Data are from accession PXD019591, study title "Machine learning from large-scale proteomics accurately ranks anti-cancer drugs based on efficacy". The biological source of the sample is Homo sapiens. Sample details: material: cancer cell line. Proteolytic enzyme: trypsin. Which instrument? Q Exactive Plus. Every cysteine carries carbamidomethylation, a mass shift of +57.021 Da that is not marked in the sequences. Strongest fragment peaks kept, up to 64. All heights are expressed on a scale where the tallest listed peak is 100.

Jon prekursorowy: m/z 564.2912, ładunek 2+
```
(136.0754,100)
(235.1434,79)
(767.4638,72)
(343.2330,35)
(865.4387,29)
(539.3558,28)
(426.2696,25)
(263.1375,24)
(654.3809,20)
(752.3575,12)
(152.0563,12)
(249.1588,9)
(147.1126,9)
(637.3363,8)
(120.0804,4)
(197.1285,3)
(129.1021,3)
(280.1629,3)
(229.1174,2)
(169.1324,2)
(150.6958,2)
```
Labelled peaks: y1-H2O = 129.10; Imm-Y = 136.08; y1 = 147.11; int(PV-CO) = 169.13; int(PV) = 197.13; int(LD) = 229.12; a2 = 235.14; b2 = 263.14; y3 = 343.23; y4-H3PO4 = 426.27; y5-H3PO4 = 539.36; y5 = 637.34; y6-H3PO4 = 654.38; y6 = 752.36; y7-H3PO4 = 767.46; y7 = 865.44
Leading candidate: VYLDLT[Phospho]PVK, secure
Calculated mass: 1126.5675 Da
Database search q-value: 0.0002
Protein's organism: Homo sapiens
Order taken from the database: V1-Y2, L5-T6, P7-V8